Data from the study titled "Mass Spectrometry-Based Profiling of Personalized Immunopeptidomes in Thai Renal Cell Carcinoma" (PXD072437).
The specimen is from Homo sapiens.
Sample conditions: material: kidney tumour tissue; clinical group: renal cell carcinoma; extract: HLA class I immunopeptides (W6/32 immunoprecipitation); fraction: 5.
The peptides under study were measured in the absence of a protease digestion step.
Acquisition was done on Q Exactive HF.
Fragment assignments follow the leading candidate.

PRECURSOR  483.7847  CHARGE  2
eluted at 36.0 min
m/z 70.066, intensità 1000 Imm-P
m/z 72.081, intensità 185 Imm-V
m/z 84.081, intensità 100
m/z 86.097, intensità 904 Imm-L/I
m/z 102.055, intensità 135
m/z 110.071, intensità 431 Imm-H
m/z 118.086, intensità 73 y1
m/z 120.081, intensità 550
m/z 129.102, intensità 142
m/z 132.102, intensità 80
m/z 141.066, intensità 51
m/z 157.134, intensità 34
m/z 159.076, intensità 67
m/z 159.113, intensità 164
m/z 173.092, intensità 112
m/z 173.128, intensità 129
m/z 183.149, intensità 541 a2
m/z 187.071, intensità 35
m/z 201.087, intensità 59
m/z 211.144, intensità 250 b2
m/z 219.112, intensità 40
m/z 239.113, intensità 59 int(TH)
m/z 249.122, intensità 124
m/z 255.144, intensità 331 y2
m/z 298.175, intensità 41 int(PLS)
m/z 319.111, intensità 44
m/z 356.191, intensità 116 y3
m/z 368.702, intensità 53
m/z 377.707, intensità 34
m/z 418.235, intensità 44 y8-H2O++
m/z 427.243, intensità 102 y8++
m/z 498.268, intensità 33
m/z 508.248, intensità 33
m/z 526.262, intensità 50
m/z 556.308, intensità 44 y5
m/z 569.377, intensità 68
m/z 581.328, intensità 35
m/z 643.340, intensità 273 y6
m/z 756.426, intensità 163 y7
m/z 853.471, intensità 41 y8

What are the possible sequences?
LPLSSLTHV (very high, 99%)

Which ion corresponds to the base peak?
m/z: 70.066 | Ion: Imm-P | Description: the immonium ion of proline

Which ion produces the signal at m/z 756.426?
It is y7 at m/z 756.426: the last 7 residues (LSSLTHV), charge 1+.